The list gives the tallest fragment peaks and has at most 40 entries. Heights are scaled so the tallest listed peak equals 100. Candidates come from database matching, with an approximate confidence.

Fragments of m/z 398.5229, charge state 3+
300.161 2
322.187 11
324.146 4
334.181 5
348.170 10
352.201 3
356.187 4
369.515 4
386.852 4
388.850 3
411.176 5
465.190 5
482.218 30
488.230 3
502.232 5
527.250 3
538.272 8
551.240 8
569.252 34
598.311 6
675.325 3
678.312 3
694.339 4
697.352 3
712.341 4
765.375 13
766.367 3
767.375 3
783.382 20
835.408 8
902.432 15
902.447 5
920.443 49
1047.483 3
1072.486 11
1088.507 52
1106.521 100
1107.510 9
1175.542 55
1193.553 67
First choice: SWHK[hydroxyisobutyryl]SC[Carbamidomethyl]FR (90%)
Molecular formula: C53H76N16O14S
Error: +1.8 ppm
Matched intensity: 71%
Bonds covered: 6 of 7
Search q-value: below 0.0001
Neutral mass: 1192.547 Da
Order taken from the database: F7-R8
Annotation: y7 = 1106.521, prec = 1193.553, y7-H2O = 1088.507, y6 = 920.443, y4 = 569.252, y3 = 482.218, y5 = 783.382, y6-H2O = 902.432, y5-H2O = 765.375, y2 = 322.187, y4-H2O = 551.240, b3 = 411.176, y3-NH3 = 465.190, b5 = 712.341, int. WH = 324.146

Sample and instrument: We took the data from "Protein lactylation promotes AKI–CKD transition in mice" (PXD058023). organism=Mus musculus. Sample conditions: material: kidney. The peptides come from proteins digested with trypsin. Source instrument: timsTOF Pro. Note that fragments of known charge are reported as if singly charged.